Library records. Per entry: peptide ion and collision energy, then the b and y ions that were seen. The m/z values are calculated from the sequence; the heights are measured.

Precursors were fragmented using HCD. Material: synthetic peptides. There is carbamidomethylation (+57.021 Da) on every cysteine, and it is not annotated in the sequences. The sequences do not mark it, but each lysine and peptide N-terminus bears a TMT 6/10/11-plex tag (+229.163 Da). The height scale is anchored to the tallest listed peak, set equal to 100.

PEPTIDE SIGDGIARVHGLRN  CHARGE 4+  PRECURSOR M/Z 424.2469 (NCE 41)
133.06(3%) y1 / 289.16(5%) y2 / 298.67(10%) y5²⁺ / 317.20(100%) b1 / 348.20(2%) y6²⁺ / 364.88(1%) y10³⁺ /
402.25(3%) y3 / 426.25(4%) y7²⁺ / 430.29(41%) b2 / 459.27(34%) y4 / 461.77(57%) y8²⁺ / 487.31(44%) b3 /
500.29(16%) b8²⁺ / 518.31(8%) y9²⁺ / 546.82(24%) y10²⁺ / 549.83(1%) b9²⁺ / 596.33(15%) y5 / 602.33(31%) b4 /
604.34(5%) y11²⁺ / 632.85(4%) y12²⁺ / 659.36(19%) b5 / 695.39(8%) y6 / 772.44(1%) b6 / 843.48(1%) b7

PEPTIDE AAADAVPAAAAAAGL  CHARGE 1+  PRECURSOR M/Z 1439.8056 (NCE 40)
301.21(14%) b1 / 372.24(14%) b2 / 443.28(8%) b3 / 558.31(100%) b4 / 629.35(35%) b5 / 728.41(9%) b6

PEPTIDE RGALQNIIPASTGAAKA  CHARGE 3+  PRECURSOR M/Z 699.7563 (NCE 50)
222.15(4%) b2²⁺ / 257.67(6%) b3²⁺ / 314.21(9%) b4²⁺ / 378.24(84%) b5²⁺ / 386.27(20%) b1 / 435.26(100%) b6²⁺ /
443.29(5%) b2 / 447.31(27%) y2 / 491.80(4%) b7²⁺ / 514.33(8%) b3 / 518.35(21%) y3 / 589.39(9%) y4 /
627.41(20%) b4 / 646.41(18%) y5 / 747.46(5%) y6 / 755.47(28%) b5 / 790.46(2%) b14²⁺ / 834.49(6%) y7 /
869.52(60%) b6 / 905.53(4%) y8 / 982.60(4%) b7 / 1002.58(5%) y9

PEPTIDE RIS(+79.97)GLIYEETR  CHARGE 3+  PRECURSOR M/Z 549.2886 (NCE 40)
175.12(46%) y1 / 193.64(42%) b1²⁺ / 250.18(4%) b2²⁺ / 276.17(100%) y2 / 333.68(7%) b3²⁺ / 349.16(3%) y5²⁺ /
362.19(5%) b4²⁺ / 386.27(9%) b1 / 405.21(19%) y3 / 418.73(12%) b5²⁺ / 475.28(6%) b6²⁺ / 499.36(1%) b2 /
534.25(30%) y4 / 556.81(3%) b7²⁺ / 621.33(2%) b8²⁺ / 697.32(59%) y5 / 810.40(19%) y6 / 923.48(3%) y7 /
980.50(7%) y8

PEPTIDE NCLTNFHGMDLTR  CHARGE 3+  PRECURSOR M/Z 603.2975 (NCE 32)
175.12(29%) y1 / 276.17(2%) y2 / 344.21(3%) b1 / 389.25(24%) y3 / 415.20(47%) y7²⁺ / 488.74(6%) y8²⁺ /
504.24(20%) b2 / 545.76(4%) y9²⁺ / 558.78(16%) b7²⁺ / 617.33(16%) b3 / 635.32(14%) y5 / 692.34(100%) y6 /
710.32(23%) b10²⁺ / 718.38(18%) b4 / 766.86(5%) b11²⁺ / 829.40(46%) y7 / 832.42(58%) b5 / 976.47(10%) y8 /
979.49(45%) b6 / 1090.51(7%) y9 / 1191.56(3%) y10